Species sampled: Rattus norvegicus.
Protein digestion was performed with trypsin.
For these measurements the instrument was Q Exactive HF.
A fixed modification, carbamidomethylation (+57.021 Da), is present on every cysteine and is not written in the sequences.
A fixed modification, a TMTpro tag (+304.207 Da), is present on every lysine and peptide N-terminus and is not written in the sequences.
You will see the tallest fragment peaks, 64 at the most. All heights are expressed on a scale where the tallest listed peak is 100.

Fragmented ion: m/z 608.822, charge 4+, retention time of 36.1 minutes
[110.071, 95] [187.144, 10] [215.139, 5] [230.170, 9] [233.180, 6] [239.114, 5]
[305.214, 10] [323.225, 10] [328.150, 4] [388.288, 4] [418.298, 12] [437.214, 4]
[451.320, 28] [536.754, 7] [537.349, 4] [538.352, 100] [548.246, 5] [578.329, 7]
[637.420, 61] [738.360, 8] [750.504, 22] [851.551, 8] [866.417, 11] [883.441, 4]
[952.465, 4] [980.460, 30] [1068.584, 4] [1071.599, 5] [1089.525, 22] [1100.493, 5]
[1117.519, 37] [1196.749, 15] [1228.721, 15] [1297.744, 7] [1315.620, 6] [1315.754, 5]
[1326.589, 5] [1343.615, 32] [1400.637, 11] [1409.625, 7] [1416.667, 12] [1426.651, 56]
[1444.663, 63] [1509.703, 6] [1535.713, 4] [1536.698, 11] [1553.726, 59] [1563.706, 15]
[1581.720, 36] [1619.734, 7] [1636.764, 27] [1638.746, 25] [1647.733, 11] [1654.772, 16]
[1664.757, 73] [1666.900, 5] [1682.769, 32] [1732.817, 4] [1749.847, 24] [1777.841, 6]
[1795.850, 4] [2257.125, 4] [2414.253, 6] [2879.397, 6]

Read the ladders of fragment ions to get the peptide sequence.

In neutral form, the 4+ precursor at m/z 608.822 has a mass of 2431.259 Da.

Reading from the C-terminal end, the y series starts at water plus a proton (19.018):
y1 451.320: +432.302 = K(+304.21)
y2 538.352: +87.032 = S
y3 637.420: +99.068 = V
y4 750.504: +113.084 = L/I
y5 851.551: +101.047 = T
y? 1315.754: +464.203 = unidentified residues
MH+ exceeds the last y ion by 1116.51, corresponding to unidentified residues

Series: b; read from: N-terminus; start: a proton (1.007):
b1 418.298: +417.291 = L/I with the terminal +304.21
b2 578.329: +160.031 = C(+57.02)
b3 738.360: +160.031 = C(+57.02)
b4 866.417: +128.057 = Q
b5 980.460: +114.043 = N
b6 1117.519: +137.059 = H
b8 1343.615: +226.096 = perhaps E + P (order unknown)
b9 1444.663: +101.048 = T
b10 1581.720: +137.057 = H
b11 1682.769: +101.049 = T
b12 1795.850: +113.081 = L/I
Going from the last b ion to the whole peptide (MH+ minus water): 618.41 = unidentified residues

The steps fix LCCQNH{226.096}THTLVSK, where a mass stands for residues that they leave open. L = Leu or Ile.

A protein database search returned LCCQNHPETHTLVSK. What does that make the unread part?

226.096: PE, 226.095 by calculation
Peptide mass: 2431.260 Da (calculated).

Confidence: almost certain
Peak labels: 451.320 y1; 538.352 y2; 637.420 y3; 750.504 y4; 851.551 y5; 1315.754 y9; 418.298 b1; 578.329 b2; 738.360 b3; 866.417 b4; 980.460 b5; 1117.519 b6; 1343.615 b8; 1444.663 b9; 1581.720 b10; 1682.769 b11; 1795.850 b12; 1297.744 y9-H2O; 1100.493 b6-NH3; 1326.589 b8-NH3; 1426.651 b9-H2O; 1563.706 b10-H2O; 1664.757 b11-H2O; 1777.841 b12-H2O; 952.465 a5; 1089.525 a6; 1315.620 a8; 1416.667 a9; 1553.726 a10; 1654.772 a11; 187.144 internal TL-CO; 215.139 internal TL; 239.114 internal TH; 328.150 internal PET; 110.071 imm. H; 305.214 cleaved tag